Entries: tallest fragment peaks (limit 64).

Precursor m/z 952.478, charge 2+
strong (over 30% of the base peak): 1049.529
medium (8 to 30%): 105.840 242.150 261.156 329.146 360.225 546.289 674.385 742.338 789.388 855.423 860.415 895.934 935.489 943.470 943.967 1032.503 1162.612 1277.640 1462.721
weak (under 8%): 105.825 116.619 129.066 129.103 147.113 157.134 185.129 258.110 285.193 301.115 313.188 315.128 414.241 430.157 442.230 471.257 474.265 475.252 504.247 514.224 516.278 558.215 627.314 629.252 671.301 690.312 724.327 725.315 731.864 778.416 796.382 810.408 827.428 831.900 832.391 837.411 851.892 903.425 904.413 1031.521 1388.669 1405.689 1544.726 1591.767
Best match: IAGAEGQDIPYDKADVNK
Probability: 99%
Mods: none
Molecular formula: C82H130N22O30
Calculated monoisotopic mass: 1902.9323 Da
Intensity explained: 82%
Backbone bonds with an ion: 15 of 17
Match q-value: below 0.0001
From protein: Rhodopsin-like GPCR superfamily:Beta-lactamase-like (MMP0431, Q6M041)
Species: Methanococcus maripaludis
Precursor neutral mass: 1902.941 Da
Order taken from the database: P10-D12
Fragment annotation: 1049.529 -> y9 | 742.338 -> b8 | 860.415 -> y16^2 | 1162.612 -> y10 | 1277.640 -> y11 | 855.423 -> b9 | 1462.721 -> y13 | 261.156 -> y2 | 674.385 -> y6 | 895.934 -> y17^2 | 943.967 -> parent-17^2 | 242.150 -> b3 | 329.146 -> int. DVN | 360.225 -> y3 | 546.289 -> y5 | 1032.503 -> y9-17 | 943.470 -> parent-18^2 | 475.252 -> y4 | 442.230 -> b5 | 731.864 -> y13^2 | 796.382 -> y14^2 | 1031.521 -> y9-18 | 313.188 -> b4 | 690.312 -> int. PYDKAD | 724.327 -> b8-18 | 285.193 -> a4 | 1591.767 -> y14 | 185.129 -> b2 | 827.428 -> a9 | 627.314 -> b7 | 504.247 -> int. PYDK | 837.411 -> b9-18 | 430.157 -> int. EGQD | 129.103 -> y1-18 | 1544.726 -> b15 | 725.315 -> b8-17 | 147.113 -> y1 | 258.110 -> int. GAE | 831.900 -> y15^2 | 157.134 -> a2 | 1405.689 -> y12 | 1388.669 -> y12-17 | 315.128 -> int. EGQ | 301.115 -> int. GQD | 129.066 -> int. AG

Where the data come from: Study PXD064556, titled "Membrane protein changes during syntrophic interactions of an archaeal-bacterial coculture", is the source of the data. Species listed for the study: Nitratidesulfovibrio vulgaris str. Hildenborough and Methanococcus maripaludis S2. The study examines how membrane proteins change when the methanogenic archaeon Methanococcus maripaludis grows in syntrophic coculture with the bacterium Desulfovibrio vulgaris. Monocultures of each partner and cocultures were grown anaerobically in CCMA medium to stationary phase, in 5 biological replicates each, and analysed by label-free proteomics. Recorded for this sample: treatment: monoculture; material: whole cells; medium: CCMA medium, anaerobic, 37 °C; time: stationary phase. The enzyme used for digestion was trypsin. Note that the data were acquired on Orbitrap Exploris 480 with HCD fragmentation.